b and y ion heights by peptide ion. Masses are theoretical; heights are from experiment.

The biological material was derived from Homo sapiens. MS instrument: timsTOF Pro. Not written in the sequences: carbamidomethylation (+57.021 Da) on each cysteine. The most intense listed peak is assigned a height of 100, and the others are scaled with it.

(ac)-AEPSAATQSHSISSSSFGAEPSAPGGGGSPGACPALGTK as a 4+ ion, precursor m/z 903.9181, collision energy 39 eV
418.266 35 y4
486.253 71 y10++
498.219 78 b5
569.257 67 b6
586.356 82 y6
655.305 61 b13++
670.304 77 b7
692.338 80 y16++
698.821 59 b14++
727.856 62 y17++
746.387 61 y7
817.424 64 y8
819.899 100 y19++
859.387 44 b17++
874.445 22 y9
884.420 95 y20++
885.395 68 b9
887.898 94 b18++
971.498 41 y10
1172.573 23 y13
1222.570 28 b12
1383.669 16 y16

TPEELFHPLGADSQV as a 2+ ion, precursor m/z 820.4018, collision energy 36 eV
246.145 67 y2
328.150 38 b3
333.177 36 y3
448.204 76 y4
457.193 71 b4
519.241 100 y5
570.277 40 b5
576.262 86 y6
689.346 56 y7
717.345 28 b6
786.399 40 y8
854.404 73 b7
923.458 55 y9
951.457 73 b8
1064.541 18 b9
1070.526 90 y10
1183.611 37 y11
1192.600 7 b11
1394.659 35 b13

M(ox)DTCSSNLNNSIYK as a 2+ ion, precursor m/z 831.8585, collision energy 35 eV
263.070 71 b2
364.117 59 b3
510.292 61 y4
524.148 59 b4
611.180 33 b5
624.335 88 y5
698.212 63 b6
738.378 100 y6
851.462 46 y7
925.339 83 b8
965.505 6 y8
1052.537 35 y9
1139.569 18 y10
1153.425 28 b10
1299.600 32 y11
1400.647 35 y12

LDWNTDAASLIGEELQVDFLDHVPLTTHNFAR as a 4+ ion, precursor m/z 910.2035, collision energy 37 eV
528.783 60 y9++
529.241 79 b4
630.288 26 b5
745.374 17 y6
760.902 100 y13++
834.436 35 y14++
846.422 54 y7
891.950 42 y15++
941.484 49 y16++
1005.513 17 y17++
1062.055 32 y18++
1087.505 24 b10
1219.609 28 y21++

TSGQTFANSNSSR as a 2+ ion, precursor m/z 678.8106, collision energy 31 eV
463.226 54 y4
475.215 36 b5
550.258 25 y5
622.283 50 b6
664.301 55 y6
693.320 9 b7
735.338 100 y7
882.406 31 y8
983.454 21 y9
1168.534 38 y11

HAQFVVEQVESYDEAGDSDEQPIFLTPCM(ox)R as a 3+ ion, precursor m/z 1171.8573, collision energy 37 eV
575.791 80 y9++
579.238 33 y4
680.285 100 y5
682.367 39 b6
793.370 57 y6
895.405 49 b16++
940.438 39 y7
1150.575 50 y9
1287.567 41 b23++

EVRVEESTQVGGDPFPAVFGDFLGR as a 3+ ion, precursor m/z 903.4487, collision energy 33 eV
539.788 53 y10++
579.293 100 b10++
661.848 79 y12++
664.341 91 y6
693.828 60 b13++
742.355 61 b14++
742.373 42 b6
776.383 77 y15++
811.410 39 y7
815.889 44 b15++
825.917 76 y16++
910.478 88 y8
1023.002 67 b19++
1048.508 35 y20++
1058.511 13 b9
1078.568 58 y10
1271.623 29 b12
1322.689 17 y12
1386.650 29 b13

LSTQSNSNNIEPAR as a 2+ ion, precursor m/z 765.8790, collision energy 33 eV
343.209 60 y3
430.230 38 b4
472.251 36 y4
517.262 57 b5
585.336 45 y5
699.378 100 y6
813.421 58 y7
900.453 41 y8
1014.496 62 y9
1059.506 20 b10
1101.528 97 y10
1188.549 64 b11
1417.667 32 y13

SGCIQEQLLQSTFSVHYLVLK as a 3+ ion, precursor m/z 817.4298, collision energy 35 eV
305.091 100 b3
359.265 71 y3
418.175 46 b4
472.349 5 y4
546.234 68 b5
603.848 32 y10++
635.413 57 y5
647.364 39 y11++
675.277 40 b6
711.393 53 y12++
772.472 30 y6
803.335 59 b7
871.540 24 y7
888.506 39 y15++
916.419 34 b8
953.028 67 y16++
958.572 6 y8
1017.057 22 y17++
1073.599 46 y18++
1647.947 27 y14